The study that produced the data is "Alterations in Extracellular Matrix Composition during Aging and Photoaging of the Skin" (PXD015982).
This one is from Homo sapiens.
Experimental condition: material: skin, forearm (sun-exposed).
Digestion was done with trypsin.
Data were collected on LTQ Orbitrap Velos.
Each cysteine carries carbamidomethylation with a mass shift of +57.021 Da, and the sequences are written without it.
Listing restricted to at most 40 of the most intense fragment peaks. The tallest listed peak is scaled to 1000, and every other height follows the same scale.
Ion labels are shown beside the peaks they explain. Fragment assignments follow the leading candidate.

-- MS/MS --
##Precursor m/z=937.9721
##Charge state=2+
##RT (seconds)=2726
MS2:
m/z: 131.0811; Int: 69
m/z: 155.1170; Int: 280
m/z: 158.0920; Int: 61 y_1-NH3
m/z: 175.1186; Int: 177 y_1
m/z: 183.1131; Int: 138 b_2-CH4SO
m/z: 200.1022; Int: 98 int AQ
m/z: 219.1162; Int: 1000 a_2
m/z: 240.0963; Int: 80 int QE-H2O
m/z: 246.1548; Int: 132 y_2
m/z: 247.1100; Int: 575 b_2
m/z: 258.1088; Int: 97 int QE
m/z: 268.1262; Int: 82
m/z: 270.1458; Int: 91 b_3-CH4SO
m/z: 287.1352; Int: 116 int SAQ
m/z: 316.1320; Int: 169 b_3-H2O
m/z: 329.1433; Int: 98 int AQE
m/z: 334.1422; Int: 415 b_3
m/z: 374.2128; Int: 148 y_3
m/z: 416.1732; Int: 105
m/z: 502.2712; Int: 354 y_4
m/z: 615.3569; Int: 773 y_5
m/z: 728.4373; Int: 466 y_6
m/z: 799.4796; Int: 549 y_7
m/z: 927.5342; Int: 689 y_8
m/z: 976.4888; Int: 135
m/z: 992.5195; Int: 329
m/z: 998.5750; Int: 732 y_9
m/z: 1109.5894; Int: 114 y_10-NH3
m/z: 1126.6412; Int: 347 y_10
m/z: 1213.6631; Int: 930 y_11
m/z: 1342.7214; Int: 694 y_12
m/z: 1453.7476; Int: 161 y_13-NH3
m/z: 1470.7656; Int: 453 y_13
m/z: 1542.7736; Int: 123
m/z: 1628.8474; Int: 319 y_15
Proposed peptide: M[Oxidation]VSAQESQAQAILQQAR (99%)
PTMs: oxidation on M1
Chemical formula: C76H131N25O28S
Matched intensity: 90%
Cleavages seen: 15 of 16
Protein match: Collagen alpha-1(V) chain (COL5A1, P20908)
Taxon: Homo sapiens
Precursor neutral mass: 1873.930 Da
Stretches of unproven order: M1-V2